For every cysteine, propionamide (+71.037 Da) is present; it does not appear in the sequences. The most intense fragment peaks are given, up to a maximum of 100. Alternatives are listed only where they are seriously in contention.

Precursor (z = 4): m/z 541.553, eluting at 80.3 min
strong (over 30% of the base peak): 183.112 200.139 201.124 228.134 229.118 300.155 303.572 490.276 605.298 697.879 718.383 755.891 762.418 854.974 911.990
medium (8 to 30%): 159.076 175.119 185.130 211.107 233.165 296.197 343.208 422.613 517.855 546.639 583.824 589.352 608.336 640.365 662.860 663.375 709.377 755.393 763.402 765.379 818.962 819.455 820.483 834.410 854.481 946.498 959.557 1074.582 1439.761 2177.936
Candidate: LNLDALAQHLDKILDFPAR (prob. 99%)
Matched intensity: 57%
Bond coverage: 12 of 18
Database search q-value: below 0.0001
Protein match: sn-1-specific diacylglycerol lipase ABHD11 (ABHD11, Q3SZ73)
Residues: 222-240
Protein's organism: Bos taurus
Peak labels:
175.12 y1
185.13 int AL
200.14 a2
201.12 int LD-CO
211.11 b2-NH3
228.13 b2
229.12 int LD
300.16 int LDA
343.21 y3
490.28 y4
605.30 y5
608.34 y16^3
640.37 b6
718.38 y6
762.42 y13^2
818.96 y14^2
854.48 y15^2
911.99 y16^2
959.56 y8
1074.58 y9

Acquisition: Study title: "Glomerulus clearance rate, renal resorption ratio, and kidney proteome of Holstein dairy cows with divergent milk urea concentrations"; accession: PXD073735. Organism of origin: Bos taurus. The sample: strain: German Holstein; material: kidney cortex and medulla; medium: total mixed ration, 15% crude protein. The protease used was trypsin. The instrument used was Q Exactive HF.